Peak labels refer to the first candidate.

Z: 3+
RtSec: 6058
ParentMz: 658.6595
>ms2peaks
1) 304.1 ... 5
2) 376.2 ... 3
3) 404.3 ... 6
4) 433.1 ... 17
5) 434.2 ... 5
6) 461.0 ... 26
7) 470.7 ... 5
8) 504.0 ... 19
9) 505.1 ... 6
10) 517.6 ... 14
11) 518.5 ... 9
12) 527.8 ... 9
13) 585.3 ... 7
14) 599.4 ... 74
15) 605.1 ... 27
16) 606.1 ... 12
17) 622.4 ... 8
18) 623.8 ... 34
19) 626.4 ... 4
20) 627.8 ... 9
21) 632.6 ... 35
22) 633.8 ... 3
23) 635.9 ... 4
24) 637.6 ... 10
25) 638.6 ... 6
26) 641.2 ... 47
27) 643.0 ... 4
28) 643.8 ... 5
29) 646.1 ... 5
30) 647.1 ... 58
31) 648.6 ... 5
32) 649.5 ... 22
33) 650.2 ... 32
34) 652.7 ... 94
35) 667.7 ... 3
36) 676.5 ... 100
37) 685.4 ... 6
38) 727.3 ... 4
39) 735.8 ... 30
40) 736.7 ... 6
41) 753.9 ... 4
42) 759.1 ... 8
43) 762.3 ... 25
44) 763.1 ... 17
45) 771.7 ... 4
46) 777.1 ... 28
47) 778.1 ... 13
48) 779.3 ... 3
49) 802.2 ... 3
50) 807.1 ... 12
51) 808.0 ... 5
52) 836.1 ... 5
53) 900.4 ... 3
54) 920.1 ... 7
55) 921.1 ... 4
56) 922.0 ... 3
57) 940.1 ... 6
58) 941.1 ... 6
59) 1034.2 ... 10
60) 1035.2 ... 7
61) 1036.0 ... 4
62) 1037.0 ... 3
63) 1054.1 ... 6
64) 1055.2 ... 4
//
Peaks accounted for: 304.1 y2; 433.1 y3; 504.0 y4; 605.1 y5; 777.1 y7; 470.7 y8^2; 527.8 y9^2; 807.1 b5; 1034.2 b7; 517.6 b7^2; 599.4 b8^2; 650.2 b9^2; 735.8 b11^2; 900.4 b14^2; 762.3 b12-H2O^2; 676.5 b10-H2O^2 or y6; 652.7 precursor-H2O^3; 434.2 y3+i; 505.1 y4+i; 606.1 y5+i; 778.1 y7+i; 808.0 b5+i; 1035.2 b7+i
Possible peptides:
1. (+229.16)-DTVDFLNYTATAEER (99%)
Mods: a TMT 6/10/11-plex tag on the N-terminus; Intensity explained: 57%; Protein match: Epidermal growth factor receptor kinase substrate 8 (Eps8, Q08509); Position in protein: 389-403; Taxon: Mus musculus; Order taken from the database: D1-F5

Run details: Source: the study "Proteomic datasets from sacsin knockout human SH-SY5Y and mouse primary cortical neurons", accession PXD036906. The analysed material came from Mus musculus. enzyme=trypsin. Fragmented using CID. The fragment scans are low resolution (about ±0.5 m/z).